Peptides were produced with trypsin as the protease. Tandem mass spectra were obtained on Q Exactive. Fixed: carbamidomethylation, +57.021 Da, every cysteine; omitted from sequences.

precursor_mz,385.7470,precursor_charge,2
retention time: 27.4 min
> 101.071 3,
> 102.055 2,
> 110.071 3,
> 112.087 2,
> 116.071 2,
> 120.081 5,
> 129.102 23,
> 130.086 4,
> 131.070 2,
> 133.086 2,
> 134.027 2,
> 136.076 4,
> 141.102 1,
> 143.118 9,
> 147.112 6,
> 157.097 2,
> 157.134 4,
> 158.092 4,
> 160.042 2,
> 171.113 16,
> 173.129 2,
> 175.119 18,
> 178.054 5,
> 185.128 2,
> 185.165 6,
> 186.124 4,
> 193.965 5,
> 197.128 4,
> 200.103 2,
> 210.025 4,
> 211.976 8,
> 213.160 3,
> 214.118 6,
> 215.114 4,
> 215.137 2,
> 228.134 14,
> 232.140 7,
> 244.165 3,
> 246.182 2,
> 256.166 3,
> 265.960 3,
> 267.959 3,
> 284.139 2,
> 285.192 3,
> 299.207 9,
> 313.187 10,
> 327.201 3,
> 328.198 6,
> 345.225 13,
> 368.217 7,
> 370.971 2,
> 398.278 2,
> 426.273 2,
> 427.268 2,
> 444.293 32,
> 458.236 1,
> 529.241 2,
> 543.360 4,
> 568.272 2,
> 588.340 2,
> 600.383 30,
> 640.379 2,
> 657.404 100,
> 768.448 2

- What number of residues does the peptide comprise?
  A total of 8 residues.

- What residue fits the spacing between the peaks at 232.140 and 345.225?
  The match is leucine or isoleucine (L/I): gap 113.085, residue mass 113.084.

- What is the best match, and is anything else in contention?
  IGGVVIGR (99%)

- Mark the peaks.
  imm. R-NH3 (112.09); int. GV-CO (129.10); a2 (143.12); int. GV (157.10); y1-NH3 (158.09); b2 (171.11); y1 (175.12); int. VI-CO (185.17); int. VI (213.16); int. GGV (214.12); y2-NH3 (215.11); b3 (228.13); y2 (232.14); int. GVV (256.17); a4 (299.21); int. GGVV (313.19); b4 (327.20); y3-NH3 (328.20); y3 (345.23); a5 (398.28); b5 (426.27); y4-NH3 (427.27); y4 (444.29); y5 (543.36); y6 (600.38); y7-NH3 (640.38); y7 (657.40)

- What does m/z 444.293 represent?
  m/z 444.293 is y4: the last 4 residues (VIGR), charge 1+.

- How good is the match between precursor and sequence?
  -2.0 ppm, based on a calculated m/z of 385.7478.

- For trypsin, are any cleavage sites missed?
  Missed sites: 0.

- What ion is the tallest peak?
  The ion y7 accounts for m/z 657.404: the last 7 residues (GGVVIGR), charge 1+.